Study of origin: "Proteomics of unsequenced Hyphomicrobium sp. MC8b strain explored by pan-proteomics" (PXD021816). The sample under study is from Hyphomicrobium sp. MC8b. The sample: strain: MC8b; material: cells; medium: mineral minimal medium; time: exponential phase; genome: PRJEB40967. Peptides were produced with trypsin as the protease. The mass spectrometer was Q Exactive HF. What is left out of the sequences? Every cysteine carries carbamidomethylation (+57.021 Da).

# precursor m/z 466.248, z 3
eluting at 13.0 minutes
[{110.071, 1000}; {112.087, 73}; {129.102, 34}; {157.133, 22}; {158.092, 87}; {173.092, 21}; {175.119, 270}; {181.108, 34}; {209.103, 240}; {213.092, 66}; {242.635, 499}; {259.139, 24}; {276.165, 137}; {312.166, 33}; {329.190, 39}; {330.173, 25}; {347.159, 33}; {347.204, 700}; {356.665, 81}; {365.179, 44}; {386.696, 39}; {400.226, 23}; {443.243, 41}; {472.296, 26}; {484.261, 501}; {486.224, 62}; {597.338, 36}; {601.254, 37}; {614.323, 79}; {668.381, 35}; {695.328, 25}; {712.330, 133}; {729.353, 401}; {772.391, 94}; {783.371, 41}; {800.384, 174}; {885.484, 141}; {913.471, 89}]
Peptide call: KDRVDDALHATR, very strong, 99%
Chemical formula: C57H97N21O20
Calculated monoisotopic mass: 1395.7219 Da
Neutral mass: 1395.722 Da
Order not shown by the fragments: K1-R3, V4-D5
Annotated peaks: y1 (175.119) | y2 (276.165) | y3 (347.204) | y4 (484.261) | y4++ (242.635) | y5 (597.338) | y6 (668.381) | b3 (400.226) | b5 (614.323) | b6 (729.353) | b6++ (365.179) | b7 (800.384) | b8 (913.471) | y1-NH3 (158.092) | y2-NH3 (259.139) | y3-H2O (329.190) | y3-NH3 (330.173) | b6-NH3 (712.330) | b6-NH3++ (356.665) | b7-NH3 (783.371) | a7 (772.391) | AT internal (173.092) | HA-CO internal (181.108) | HA internal (209.103) | immonium H (110.071) | immonium R-NH3 (112.087)